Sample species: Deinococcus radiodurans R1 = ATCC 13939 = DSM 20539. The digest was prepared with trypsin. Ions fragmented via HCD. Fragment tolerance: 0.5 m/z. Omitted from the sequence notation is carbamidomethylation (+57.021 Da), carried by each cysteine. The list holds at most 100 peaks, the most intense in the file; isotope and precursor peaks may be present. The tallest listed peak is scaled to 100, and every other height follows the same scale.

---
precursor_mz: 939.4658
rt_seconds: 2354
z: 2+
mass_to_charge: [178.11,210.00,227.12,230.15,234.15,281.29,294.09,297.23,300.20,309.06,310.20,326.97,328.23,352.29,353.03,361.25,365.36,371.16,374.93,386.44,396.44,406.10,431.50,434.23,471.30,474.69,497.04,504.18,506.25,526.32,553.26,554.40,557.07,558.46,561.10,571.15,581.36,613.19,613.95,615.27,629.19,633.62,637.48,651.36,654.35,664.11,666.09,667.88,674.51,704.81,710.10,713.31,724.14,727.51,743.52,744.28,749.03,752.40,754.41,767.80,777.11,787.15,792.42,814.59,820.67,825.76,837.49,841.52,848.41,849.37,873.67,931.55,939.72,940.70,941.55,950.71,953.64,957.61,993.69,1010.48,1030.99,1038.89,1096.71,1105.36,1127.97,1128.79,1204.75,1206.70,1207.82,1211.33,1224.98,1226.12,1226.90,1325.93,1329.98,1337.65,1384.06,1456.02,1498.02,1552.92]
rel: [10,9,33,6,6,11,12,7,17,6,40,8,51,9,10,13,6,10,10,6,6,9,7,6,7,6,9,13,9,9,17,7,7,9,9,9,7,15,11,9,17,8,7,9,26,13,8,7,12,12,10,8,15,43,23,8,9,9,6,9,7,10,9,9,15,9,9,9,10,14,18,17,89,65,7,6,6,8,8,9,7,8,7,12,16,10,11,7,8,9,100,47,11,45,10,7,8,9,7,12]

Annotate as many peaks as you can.
* 471.30 = y4
* 743.52 = y7 +GTN
* 814.59 = y8 +A
* 1127.97 = y11 +PSE
* 1224.98 = y12 +P
* 613.19 = y12²⁺
* 1325.93 = y13 +T
* 553.26 = b6
* 654.35 = b7 +T
* 848.41 = b9 +PP
* 1206.70 = y12-H2O
* 1207.82 = y12-NH3
* 309.06 = b4-H2O
* 310.20 = b4-NH3
* 637.48 = b7-NH3
* 396.44 = a5
* 554.40 = b6 M+1
* 1128.79 = y11 M+1
* 1226.12 = y12 M+1

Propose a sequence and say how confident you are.
[Gln->pyro-Glu]-QGASPETPPSEAGTNPVKK
Certainty: 99%
Runners-up: n/a